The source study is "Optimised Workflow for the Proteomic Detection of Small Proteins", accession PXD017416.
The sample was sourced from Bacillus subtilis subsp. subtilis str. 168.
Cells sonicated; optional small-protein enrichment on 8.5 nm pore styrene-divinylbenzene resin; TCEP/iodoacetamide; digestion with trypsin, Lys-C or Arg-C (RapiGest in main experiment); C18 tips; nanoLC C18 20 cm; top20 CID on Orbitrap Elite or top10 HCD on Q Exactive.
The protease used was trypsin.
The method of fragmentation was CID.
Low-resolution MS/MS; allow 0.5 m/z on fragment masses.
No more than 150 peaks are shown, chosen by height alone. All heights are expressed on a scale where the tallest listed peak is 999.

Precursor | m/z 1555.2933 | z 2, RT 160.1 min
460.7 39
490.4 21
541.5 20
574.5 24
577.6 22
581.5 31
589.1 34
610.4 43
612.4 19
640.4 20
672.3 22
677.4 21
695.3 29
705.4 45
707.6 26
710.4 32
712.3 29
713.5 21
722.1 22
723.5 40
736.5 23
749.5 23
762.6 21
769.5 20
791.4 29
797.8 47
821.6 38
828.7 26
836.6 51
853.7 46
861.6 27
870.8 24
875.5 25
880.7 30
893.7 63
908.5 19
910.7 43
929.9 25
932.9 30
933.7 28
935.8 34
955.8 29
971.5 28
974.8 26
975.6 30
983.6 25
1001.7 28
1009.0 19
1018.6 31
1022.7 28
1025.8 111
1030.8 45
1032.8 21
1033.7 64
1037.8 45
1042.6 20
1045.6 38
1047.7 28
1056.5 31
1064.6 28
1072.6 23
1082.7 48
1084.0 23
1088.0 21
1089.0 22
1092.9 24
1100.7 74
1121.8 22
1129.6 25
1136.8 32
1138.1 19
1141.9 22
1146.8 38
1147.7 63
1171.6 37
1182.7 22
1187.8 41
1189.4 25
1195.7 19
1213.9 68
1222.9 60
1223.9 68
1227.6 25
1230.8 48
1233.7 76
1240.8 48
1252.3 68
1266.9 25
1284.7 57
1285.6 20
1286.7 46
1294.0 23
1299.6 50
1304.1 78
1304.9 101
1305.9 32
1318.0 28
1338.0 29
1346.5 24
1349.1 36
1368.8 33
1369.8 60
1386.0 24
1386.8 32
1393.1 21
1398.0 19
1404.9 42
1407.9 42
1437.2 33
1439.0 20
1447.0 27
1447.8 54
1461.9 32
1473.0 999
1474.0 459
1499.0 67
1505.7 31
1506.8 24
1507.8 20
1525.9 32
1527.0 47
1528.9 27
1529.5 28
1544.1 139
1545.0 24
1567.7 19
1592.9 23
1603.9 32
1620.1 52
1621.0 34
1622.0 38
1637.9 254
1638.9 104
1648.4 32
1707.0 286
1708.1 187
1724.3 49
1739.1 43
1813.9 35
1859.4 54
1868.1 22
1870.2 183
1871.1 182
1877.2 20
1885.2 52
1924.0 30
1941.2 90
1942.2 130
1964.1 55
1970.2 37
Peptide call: GGGEIVNLLGN(+0.98)GSAYYAPAASLTEMVEAILK
Estimated probability: 0.95
Mods: deamidation on N11
Calculated monoisotopic mass: 3108.5689 Da
Precursor error: +1.0 ppm
Backbone bonds with an ion: 13 of 30
Source protein: Malate dehydrogenase (mdh, P49814)
Protein positions: 217-247
Precursor neutral mass: 3108.572 Da
Order taken from the database: G1-L9, P18-A19, T23-K31
Ion assignments: b7-NH3 = 610.4, b8-NH3 = 723.5, b9-NH3 = 836.6, b9 = 853.7, b10-NH3 = 893.7, b10 = 910.7, b11 = 1025.8, y9 = 1033.7, b12-H2O = 1064.6, b12 = 1082.7, y10 = 1146.8, b14-H2O = 1222.9, b14-NH3 = 1223.9, b14 = 1240.8, y12 = 1304.9, y12 13C = 1305.9, b15-NH3 = 1386.8, y14 = 1473.0, y14 13C = 1474.0, y15 = 1544.1, y15 13C = 1545.0, b17 = 1637.9, b17 13C = 1638.9, y16 = 1707.0, y16 13C = 1708.1, y17 = 1870.2, y17 13C = 1871.1, b20 = 1877.2, y18 = 1941.2, y18 13C = 1942.2, b21 = 1964.1